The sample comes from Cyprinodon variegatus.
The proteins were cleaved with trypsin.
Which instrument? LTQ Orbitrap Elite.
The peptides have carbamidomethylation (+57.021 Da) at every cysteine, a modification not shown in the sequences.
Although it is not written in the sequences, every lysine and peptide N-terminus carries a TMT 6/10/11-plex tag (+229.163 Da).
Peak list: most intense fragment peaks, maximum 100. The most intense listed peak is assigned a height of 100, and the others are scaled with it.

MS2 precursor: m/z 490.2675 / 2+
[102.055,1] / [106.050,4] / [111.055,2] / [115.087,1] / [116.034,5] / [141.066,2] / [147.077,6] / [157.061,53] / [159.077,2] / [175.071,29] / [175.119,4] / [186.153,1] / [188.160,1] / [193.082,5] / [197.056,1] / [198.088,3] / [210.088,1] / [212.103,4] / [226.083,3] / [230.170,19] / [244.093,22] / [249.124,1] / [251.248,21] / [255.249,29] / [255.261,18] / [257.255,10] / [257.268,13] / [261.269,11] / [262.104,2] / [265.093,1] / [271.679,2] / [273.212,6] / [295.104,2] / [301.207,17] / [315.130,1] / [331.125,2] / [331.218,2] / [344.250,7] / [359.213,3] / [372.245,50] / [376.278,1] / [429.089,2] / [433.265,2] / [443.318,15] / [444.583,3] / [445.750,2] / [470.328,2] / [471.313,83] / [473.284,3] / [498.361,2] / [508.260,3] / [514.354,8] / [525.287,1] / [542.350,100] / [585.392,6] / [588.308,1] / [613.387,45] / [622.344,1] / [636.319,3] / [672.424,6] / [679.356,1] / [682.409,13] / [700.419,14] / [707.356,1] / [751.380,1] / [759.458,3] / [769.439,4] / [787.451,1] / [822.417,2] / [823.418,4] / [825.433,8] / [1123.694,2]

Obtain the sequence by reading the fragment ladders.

At charge 2+, a precursor m/z of 490.2675 gives a neutral mass of 978.520 Da.

The b series is read from the N-terminus and starts from a proton (1.007):
b1 301.207: +300.200 = A with the terminal +229.16
b2 372.245: +71.038 = A
b3 471.313: +99.068 = V
b4 542.350: +71.037 = A
b5 613.387: +71.037 = A
b6 700.419: +87.032 = S
b7 787.451: +87.032 = S
From the last b ion up to MH+ less water: 174.07 = possibly S + S

What the steps support is AAVAASS[174.07 Da]; they leave the rest open.

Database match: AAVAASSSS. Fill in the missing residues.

174.07 Da is SS, whose residues add up to 174.064.
Total: 978.518 Da calculated, 978.520 Da from the precursor.

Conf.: secure
Annotated peaks:
106.050: y1+ +S
193.082: y2+ +S
301.207: b1+ +A
372.245: b2+ +A
471.313: b3+ +V
542.350: b4+ +A
613.387: b5+ +A
700.419: b6+ +S
787.451: b7+ +S
175.071: y2-H2O+
262.104: y3-H2O+
682.409: b6-H2O+
769.439: b7-H2O+
273.212: a1+
344.250: a2+
443.318: a3+
514.354: a4+
585.392: a5+
672.424: a6+
759.458: a7+
141.066: int. AS-H2O
159.077: int. AS
230.170: cleaved tag